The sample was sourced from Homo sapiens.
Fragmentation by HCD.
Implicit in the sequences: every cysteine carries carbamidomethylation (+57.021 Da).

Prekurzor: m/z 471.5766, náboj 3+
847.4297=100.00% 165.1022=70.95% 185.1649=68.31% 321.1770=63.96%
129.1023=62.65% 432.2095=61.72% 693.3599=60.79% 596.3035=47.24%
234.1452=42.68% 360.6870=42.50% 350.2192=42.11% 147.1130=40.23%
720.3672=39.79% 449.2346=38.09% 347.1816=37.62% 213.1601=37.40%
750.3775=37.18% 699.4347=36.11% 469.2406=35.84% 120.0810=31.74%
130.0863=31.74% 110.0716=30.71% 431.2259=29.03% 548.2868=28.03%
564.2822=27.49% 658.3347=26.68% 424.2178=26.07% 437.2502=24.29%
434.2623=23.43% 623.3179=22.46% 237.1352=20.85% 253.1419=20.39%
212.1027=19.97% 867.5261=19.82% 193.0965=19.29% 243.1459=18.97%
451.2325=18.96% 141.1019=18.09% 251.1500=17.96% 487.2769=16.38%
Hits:
1. PPNKEPGPFQSSK: firm
PTMs: none
Elemental formula: C63H97N17O20
Calculated mass: 1411.7096 Da
Precursor error: -1.1 ppm
Matched intensity: 67%
From protein: Vacuolar protein-sorting-associated protein 36 (VPS36, Q86VN1)
Annotation: [(147.1130, "y1"), (234.1452, "y2"), (321.1770, "y3"), (449.2346, "y4"), (596.3035, "y5"), (693.3599, "y6"), (347.1816, "y6(2+)"), (750.3775, "y7"), (847.4297, "y8"), (424.2178, "y8(2+)"), (658.3347, "y12(2+)"), (437.2502, "b4"), (720.3672, "b7"), (360.6870, "b7(2+)"), (129.1023, "y1-H2O"), (130.0863, "y1-NH3"), (431.2259, "y4-H2O"), (432.2095, "y4-NH3"), (548.2868, "b5-H2O"), (212.1027, "int. PN"), (243.1459, "int. NK"), (469.2406, "int. PNKE"), (623.3179, "int. PNKEPG"), (120.0810, "Imm-F")]